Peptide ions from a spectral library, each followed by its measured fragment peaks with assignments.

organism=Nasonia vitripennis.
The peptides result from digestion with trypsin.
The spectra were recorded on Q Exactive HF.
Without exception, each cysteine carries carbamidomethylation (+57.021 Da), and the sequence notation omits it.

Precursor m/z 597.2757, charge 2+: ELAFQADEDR
84.045	67	E-H2O immonium
84.081	201	?
86.097	214	L/I immonium
101.071	90	Q immonium
102.055	106	a1
104.053	55	?
110.071	92	?
120.081	939	F immonium
129.066	25	?
129.102	601	?
130.086	73	?
136.075	250	?
143.118	91	?
147.112	98	?
157.133	44	?
165.102	65	?
171.113	94	?
173.128	27	?
175.119	336	y1
186.123	195	?
191.117	201	internal AF-CO
197.128	178	?
215.139	999	a2
219.112	99	internal AF
225.123	145	b2-H2O
243.133	492	b2
258.144	47	?
268.164	141	?
276.132	161	internal FQ
283.140	45	?
290.145	168	y2
296.160	201	b3-H2O
301.150	106	?
314.170	238	b3
347.170	67	internal AFQ
358.153	72	y6-H2O++
371.187	25	?
372.224	41	?
375.223	43	?
400.216	80	?
415.235	76	?
419.188	228	y3
432.178	52	y7-NH3++
440.692	68	y7++
443.229	51	b4-H2O
446.262	25	?
534.214	272	y4
593.326	52	?
594.331	60	?
605.251	845	y5
693.399	68	?
715.300	93	y6-H2O
716.285	297	y6-NH3
733.310	652	y6
791.463	57	?
792.469	118	?
845.332	25	?
880.376	624	y7
891.540	82	?
892.519	25	?
951.416	628	y8
979.502	25	?
980.516	43	?
1006.557	156	?
P(correct): 99%

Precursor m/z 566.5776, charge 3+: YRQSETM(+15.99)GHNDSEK
129.102	999	y1-H2O
130.086	587	y1-NH3
147.113	684	y1
159.412	102	?
175.120	618	?
215.403	138	?
290.145	167	?
302.462	187	?
363.188	585	y3
365.165	141	y6++
507.743	119	?
535.269	382	b4
545.245	873	parent-CH4SO+++
557.762	920	?
558.288	127	?
558.778	177	?
578.309	126	?
592.259	441	y5
636.275	413	?
664.308	496	b5
668.275	388	b11++
711.782	137	b12++
729.315	196	y6
747.337	146	b6-H2O
753.317	130	?
762.808	137	?
765.350	224	b6
775.395	153	?
776.316	371	b13++
786.332	513	y7
842.390	156	?
869.367	146	?
957.424	190	?
P(correct): 99%

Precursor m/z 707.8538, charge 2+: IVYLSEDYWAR
101.071	208	?
102.055	133	E immonium
104.053	234	?
110.072	289	?
120.081	944	?
129.102	570	?
130.065	111	?
130.086	114	?
132.101	96	?
136.076	858	Y immonium
143.118	312	?
147.113	211	?
159.091	124	W immonium
171.112	105	?
173.128	125	?
175.119	423	y1
185.092	90	?
185.165	999	a2
187.144	99	?
200.139	95	?
201.124	200	?
213.159	697	b2
214.086	122	?
219.149	171	?
229.117	89	?
233.164	91	?
243.134	133	?
247.143	93	?
249.160	341	?
260.105	89	?
267.108	156	?
277.153	146	?
288.202	156	?
331.200	97	?
338.144	242	?
376.223	250	b3
406.204	351	?
410.136	127	?
552.249	183	?
577.329	91	?
578.340	149	?
595.286	280	?
606.322	279	?
617.302	99	?
635.318	172	?
691.278	105	?
710.328	190	y5
721.346	485	?
748.395	266	?
802.470	169	?
834.430	301	?
839.373	158	y6
859.098	92	?
895.459	102	?
926.399	920	y7
959.484	153	?
963.477	122	?
1017.550	139	?
1039.486	519	y8
1078.497	209	?
1105.560	90	?
1106.560	97	?
1202.547	850	y9
1301.604	90	y10
P(correct): 99%

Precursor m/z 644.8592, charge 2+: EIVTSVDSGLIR
101.071	85	?
102.055	147	a1
110.071	482	?
120.081	999	?
129.102	400	?
130.086	112	?
136.075	419	?
143.117	100	?
147.112	217	?
157.133	236	?
171.113	103	?
173.128	164	?
175.119	325	y1
183.112	91	?
185.128	219	?
197.128	142	?
199.180	76	?
201.123	390	?
215.138	642	a2
219.148	94	?
225.123	102	b2-H2O
229.092	79	?
233.164	84	?
243.133	454	b2
247.108	146	?
251.149	79	?
262.085	149	?
262.118	256	?
265.117	228	?
293.112	84	?
300.128	113	?
324.190	85	b3-H2O
342.200	79	b3
361.153	165	?
425.238	80	b4-H2O
443.237	171	?
458.306	141	y4
528.249	77	?
545.267	90	?
545.352	175	?
580.343	153	y11++
587.346	115	?
626.318	93	?
632.280	109	?
657.366	82	?
660.365	302	y6
672.382	116	?
673.328	83	?
690.380	81	?
695.366	94	?
715.420	140	?
759.439	187	y7
810.398	215	?
833.362	99	?
843.455	95	?
846.467	419	y8
904.404	116	?
909.461	91	?
947.515	520	y9
980.504	170	?
991.426	239	?
1046.582	292	y10
1079.577	75	?
1104.520	121	?
P(correct): 99%

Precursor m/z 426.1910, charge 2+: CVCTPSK
70.066	54	P immonium
72.082	49	V immonium
84.045	41	?
84.081	127	K-NH3 immonium
86.097	81	?
101.071	14	?
107.710	13	?
116.017	32	?
120.081	17	?
129.102	191	y1-H2O
130.087	75	y1-NH3
133.043	293	a1
136.076	12	?
141.102	69	?
144.012	31	?
147.113	142	y1
155.082	37	?
159.113	13	?
161.038	38	?
169.097	82	?
171.076	13	?
171.113	10	?
175.119	18	?
185.092	14	internal PS
187.090	56	?
203.104	17	?
214.100	18	?
215.085	240	?
215.659	11	?
216.134	13	y2-H2O
217.082	10	?
232.111	999	a2
234.145	91	y2
243.081	15	?
260.106	180	b2
262.086	44	internal CT
296.644	13	y5++
313.186	57	y3-H2O
329.127	13	?
331.197	511	y3
363.168	13	?
366.673	11	?
403.110	18	?
417.185	142	parent-H2O++
420.138	38	b3
430.174	14	?
432.245	141	y4
466.229	53	?
483.256	13	?
492.256	11	?
574.264	47	y5-H2O
575.254	34	y5-NH3
592.169	13	?
592.275	380	y5
691.341	53	y6
P(correct): 99%